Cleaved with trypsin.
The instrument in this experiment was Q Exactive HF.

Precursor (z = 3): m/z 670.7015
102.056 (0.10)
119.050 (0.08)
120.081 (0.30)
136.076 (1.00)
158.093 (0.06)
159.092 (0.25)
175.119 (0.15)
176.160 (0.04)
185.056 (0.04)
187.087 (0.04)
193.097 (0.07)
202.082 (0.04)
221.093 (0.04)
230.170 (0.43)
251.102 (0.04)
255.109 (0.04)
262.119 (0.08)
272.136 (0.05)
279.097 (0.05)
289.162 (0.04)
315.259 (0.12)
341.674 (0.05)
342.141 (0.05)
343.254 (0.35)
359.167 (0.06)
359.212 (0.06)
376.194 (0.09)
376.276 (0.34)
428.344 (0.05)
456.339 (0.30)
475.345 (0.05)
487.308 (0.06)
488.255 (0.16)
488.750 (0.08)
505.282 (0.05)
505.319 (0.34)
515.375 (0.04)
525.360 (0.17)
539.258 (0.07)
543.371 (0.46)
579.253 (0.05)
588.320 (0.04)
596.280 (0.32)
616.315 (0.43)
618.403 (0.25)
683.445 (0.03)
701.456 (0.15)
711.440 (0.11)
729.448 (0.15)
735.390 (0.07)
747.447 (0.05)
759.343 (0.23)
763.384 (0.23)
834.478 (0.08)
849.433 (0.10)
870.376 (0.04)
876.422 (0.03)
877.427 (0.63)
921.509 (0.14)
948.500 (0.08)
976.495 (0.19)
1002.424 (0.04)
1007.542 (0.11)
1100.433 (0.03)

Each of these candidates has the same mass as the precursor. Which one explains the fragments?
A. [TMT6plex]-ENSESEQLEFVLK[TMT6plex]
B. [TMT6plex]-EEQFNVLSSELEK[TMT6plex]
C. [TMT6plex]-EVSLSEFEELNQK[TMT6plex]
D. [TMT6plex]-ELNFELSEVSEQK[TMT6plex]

Result: B, [TMT6plex]-EEQFNVLSSELEK[TMT6plex]. Ion matches (b and y): 2 for A, 12 for B, 2 for C and 2 for D.

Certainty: 99%
Matched peaks:
* 102.056 = Imm-E
* 120.081 = Imm-F
* 230.170 = intact tag
* 359.212 = b1
* 376.276 = y1
* 487.308 = y2-H2O
* 488.255 = b2
* 505.319 = y2
* 588.320 = a3
* 616.315 = b3
* 618.403 = y3
* 735.390 = a4
* 747.447 = y4
* 763.384 = b4
* 834.478 = y5
* 849.433 = a5
* 877.427 = b5
* 921.509 = y6
* 948.500 = a6
* 976.495 = b6
Another precursor seems to contribute: [TMT6plex]-LISWYDNEYGYSNR (3+, m/z 670.33): y1 175.119, y2 289.162, y3 376.194, b2 456.339, y4 539.258, b3 543.371, y5 596.280, b4 729.448, y6 759.343, y8 1002.424, b6 1007.542